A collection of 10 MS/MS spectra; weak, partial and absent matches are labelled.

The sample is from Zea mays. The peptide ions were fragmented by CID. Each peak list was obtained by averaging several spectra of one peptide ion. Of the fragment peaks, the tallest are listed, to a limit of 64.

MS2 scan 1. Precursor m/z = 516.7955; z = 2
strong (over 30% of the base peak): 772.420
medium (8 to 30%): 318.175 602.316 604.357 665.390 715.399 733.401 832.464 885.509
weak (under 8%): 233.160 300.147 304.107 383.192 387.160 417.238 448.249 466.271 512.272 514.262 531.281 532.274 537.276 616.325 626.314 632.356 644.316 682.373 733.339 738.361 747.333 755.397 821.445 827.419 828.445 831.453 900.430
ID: FIGLANVGNK 99%
PTMs: none | Chemical formula: C47H77N13O13 | Calculated monoisotopic mass: 1031.5764 Da | Order not fixed by the main ion series: I2-G3, N9-K10
Fragment ions: 233.160 (a2), 318.175 (b3), 417.238 (y4), 531.281 (y5), 602.316 (y6), 616.325 (b6), 715.399 (b7), 755.397 (b8-NH3), 772.420 (b8), 885.509 (y9)

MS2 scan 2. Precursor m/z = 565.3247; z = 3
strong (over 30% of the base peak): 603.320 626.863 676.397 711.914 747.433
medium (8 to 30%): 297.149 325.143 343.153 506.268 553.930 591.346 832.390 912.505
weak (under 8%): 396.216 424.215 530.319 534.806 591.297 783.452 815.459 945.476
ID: EAAAVALRPGVEELLR 99%
PTMs: none | Chemical formula: C74H128N22O23 | Calculated monoisotopic mass: 1692.9523 Da | Order not fixed by the main ion series: E1-A2, G10-E12, E13-R16
Fragment ions: 325.143 (b4-H2O), 343.153 (b4), 424.215 (b5-H2O), 530.319 (y4), 534.806 (y9++), 591.346 (y10++), 626.863 (y11++), 676.397 (y12++), 711.914 (y13++), 747.433 (y14++), 815.459 (y7), 912.505 (y8)

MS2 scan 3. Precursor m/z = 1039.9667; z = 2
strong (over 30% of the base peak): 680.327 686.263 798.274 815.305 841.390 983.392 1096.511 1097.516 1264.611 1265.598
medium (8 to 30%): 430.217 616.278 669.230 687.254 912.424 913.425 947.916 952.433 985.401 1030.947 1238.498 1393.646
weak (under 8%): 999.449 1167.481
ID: GQEQDQEPAPSAPQEGGPEK 90%
PTMs: none | Chemical formula: C85H131N25O36 | Calculated monoisotopic mass: 2077.9189 Da | Order not fixed by the main ion series: G1-Q6, P8-A9, P13-Q14, E15-G16, G17-K20
Fragment ions: 430.217 (y4), 616.278 (y6), 669.230 (b6-NH3), 686.263 (b6), 798.274 (b7-NH3), 815.305 (b7), 841.390 (y8), 912.424 (y9), 913.425 (y9 iso1), 983.392 (b9), 999.449 (y10), 1030.947 (p-H2O++), 1096.511 (y11), 1097.516 (y11 iso1), 1167.481 (b11), 1238.498 (b12), 1264.611 (y13), 1265.598 (y13 iso1), 1393.646 (y14)

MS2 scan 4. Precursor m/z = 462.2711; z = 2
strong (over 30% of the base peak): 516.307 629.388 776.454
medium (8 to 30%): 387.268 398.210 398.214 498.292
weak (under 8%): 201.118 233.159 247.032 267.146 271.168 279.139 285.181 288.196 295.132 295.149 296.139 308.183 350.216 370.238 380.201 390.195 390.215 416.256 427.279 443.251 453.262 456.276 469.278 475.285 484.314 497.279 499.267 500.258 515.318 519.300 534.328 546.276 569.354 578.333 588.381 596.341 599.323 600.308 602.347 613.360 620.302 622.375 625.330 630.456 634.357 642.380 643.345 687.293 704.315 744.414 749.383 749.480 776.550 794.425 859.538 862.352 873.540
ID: FFLEVIR 99%
PTMs: none | Chemical formula: C46H70N10O10 | Calculated monoisotopic mass: 922.5276 Da | Protein match: Alpha-copaene synthase (TPS8, Q29VN3) | Residues: 328-334 | Order not fixed by the main ion series: I6-R7
Fragment ions: 267.146 (a2), 271.168 (y2-NH3), 288.196 (y2), 370.238 (y3-NH3), 387.268 (y3), 390.195 (internal-FLE), 390.215 (b3-H2O), 453.262 (p-H2O++), 498.292 (y4-H2O), 516.307 (y4), 629.388 (y5), 776.454 (y6)

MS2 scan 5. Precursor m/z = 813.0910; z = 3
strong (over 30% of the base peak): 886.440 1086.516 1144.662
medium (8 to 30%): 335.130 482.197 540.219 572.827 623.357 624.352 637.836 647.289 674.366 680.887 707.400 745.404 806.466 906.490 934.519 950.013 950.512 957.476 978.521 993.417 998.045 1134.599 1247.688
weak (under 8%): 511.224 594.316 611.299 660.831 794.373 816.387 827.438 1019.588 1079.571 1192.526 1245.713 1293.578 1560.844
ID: GNYFGPPC(+57.02)VTVTPLQVLQGYVK 90%
PTMs: carbamidomethylation on C8 | Chemical formula: C113H173N27O31S | Calculated monoisotopic mass: 2436.2512 Da | Order not fixed by the main ion series: G1-Y3, P6-V11, P13-L14, Q18-K22
Fragment ions: 335.130 (b3), 482.197 (b4), 572.827 (y10++), 594.316 (y5), 623.357 (y11++), 707.400 (y6), 806.466 (y7), 934.519 (y8), 950.013 (y17++), 950.512 (y17++ iso1), 978.521 (y18++), 1144.662 (y10), 1192.526 (b11), 1245.713 (y11), 1293.578 (b12)

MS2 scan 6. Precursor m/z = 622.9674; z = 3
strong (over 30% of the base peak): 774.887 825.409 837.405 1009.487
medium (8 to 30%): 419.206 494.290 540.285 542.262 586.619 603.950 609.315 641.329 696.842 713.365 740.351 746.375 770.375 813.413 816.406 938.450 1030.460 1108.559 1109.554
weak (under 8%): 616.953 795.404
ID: GC(+57.02)TGVFHVATPMDFLSK 99%
PTMs: carbamidomethylation on C2 | Chemical formula: C83H127N21O24S2 | Calculated monoisotopic mass: 1865.8804 Da | Protein match: Dihydroflavonol 4-reductase (A1, P51108) | Residues: 82-98 | Order not fixed by the main ion series: F6-H7, F14-K17
Fragment ions: 419.206 (y7++), 494.290 (y4), 603.950 (y16+++), 609.315 (y5), 616.953 (p-H2O+++), 696.842 (y12++), 740.351 (y6), 746.375 (y13++), 774.887 (y14++), 816.406 (y15-H2O++), 825.409 (y15++), 837.405 (y7), 938.450 (y8), 1009.487 (y9), 1030.460 (b10), 1108.559 (y10), 1109.554 (y10 iso1)

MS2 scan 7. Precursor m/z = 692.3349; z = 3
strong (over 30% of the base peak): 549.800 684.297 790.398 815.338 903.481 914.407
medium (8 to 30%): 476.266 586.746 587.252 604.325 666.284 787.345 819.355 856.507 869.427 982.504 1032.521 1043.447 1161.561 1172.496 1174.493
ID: GAHPASYMVEEIWQELSK 90%
PTMs: none | Chemical formula: C93H139N23O29S | Calculated monoisotopic mass: 2073.9830 Da | Order not fixed by the main ion series: G1-Y7, E15-K18
Fragment ions: 476.266 (y4), 586.746 (b11++), 587.252 (b11++ iso1), 604.325 (y5), 666.284 (b7-H2O), 684.297 (b7), 787.345 (a8), 790.398 (y6), 815.338 (b8), 903.481 (y7), 914.407 (b9), 1032.521 (y8), 1043.447 (b10), 1161.561 (y9), 1172.496 (b11)

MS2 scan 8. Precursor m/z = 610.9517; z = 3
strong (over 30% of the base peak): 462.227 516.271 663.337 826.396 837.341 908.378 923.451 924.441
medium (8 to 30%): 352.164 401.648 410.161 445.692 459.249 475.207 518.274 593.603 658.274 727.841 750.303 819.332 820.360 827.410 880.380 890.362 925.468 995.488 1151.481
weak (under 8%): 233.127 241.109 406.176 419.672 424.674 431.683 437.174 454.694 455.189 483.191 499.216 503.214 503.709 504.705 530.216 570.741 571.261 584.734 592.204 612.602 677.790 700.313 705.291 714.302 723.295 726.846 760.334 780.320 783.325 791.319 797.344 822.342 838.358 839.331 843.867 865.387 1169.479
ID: GQGHPTGN(+0.98)SAPYFGPSQK 70%; alternatively GQ(+0.98)GHPTGNSAPYFGPSQK 15%
Fragment ions, taking the likeliest candidate: 410.161 (b9-H2O++), 445.692 (b10-H2O++), 454.694 (b10++), 455.189 (b10++ iso1), 459.249 (y4), 462.227 (y8++), 503.214 (b11++), 503.709 (b11++ iso1), 516.271 (y5), 658.274 (b13++), 663.337 (y6), 677.790 (b14-H2O++), 750.303 (b8), 819.332 (b9-H2O), 826.396 (y7), 827.410 (y7 iso1), 837.341 (b9), 838.358 (b9 iso1), 880.380 (a10), 890.362 (b10-H2O), 908.378 (b10), 923.451 (y8), 924.441 (y8 iso1)

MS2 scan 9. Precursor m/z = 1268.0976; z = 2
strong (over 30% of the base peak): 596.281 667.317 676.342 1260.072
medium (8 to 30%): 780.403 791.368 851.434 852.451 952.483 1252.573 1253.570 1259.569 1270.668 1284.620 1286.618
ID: FAVMNLDSSQSAGSSTTAIASTSSSK 90%
PTMs: none | Chemical formula: C103H171N29O43S | Calculated monoisotopic mass: 2534.1806 Da | Order not fixed by the main ion series: F1-L6, S8-A12, G13-T16, S21-K26
Fragment ions: 596.281 (y6), 667.317 (y7), 676.342 (b6), 780.403 (y8), 791.368 (b7), 851.434 (y9), 852.451 (y9 iso1), 952.483 (y10), 1259.569 (p-NH3++), 1260.072 (p-NH3++ iso1), 1284.620 (y14)

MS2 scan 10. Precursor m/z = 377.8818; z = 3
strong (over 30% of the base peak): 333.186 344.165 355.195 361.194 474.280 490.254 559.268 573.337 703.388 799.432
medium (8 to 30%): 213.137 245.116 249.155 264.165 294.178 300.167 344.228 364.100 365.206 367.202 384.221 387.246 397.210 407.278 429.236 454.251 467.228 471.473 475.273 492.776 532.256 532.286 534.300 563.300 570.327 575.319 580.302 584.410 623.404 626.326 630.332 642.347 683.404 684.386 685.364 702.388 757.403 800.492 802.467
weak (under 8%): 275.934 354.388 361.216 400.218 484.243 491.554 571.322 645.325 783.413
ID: FGKPEVLWR 99%
PTMs: none | Chemical formula: C55H82N14O12 | Calculated monoisotopic mass: 1130.6237 Da | Order not fixed by the main ion series: G2-K3, W8-R9
Fragment ions: 333.186 (b3), 344.165 (y2-NH3), 355.195 (internal-KPE), 361.194 (y2), 400.218 (y6++), 454.251 (internal-KPEV), 474.280 (y3), 492.776 (y8++), 559.268 (b5), 573.337 (y4), 684.386 (y5-H2O), 685.364 (y5-NH3), 702.388 (y5), 799.432 (y6)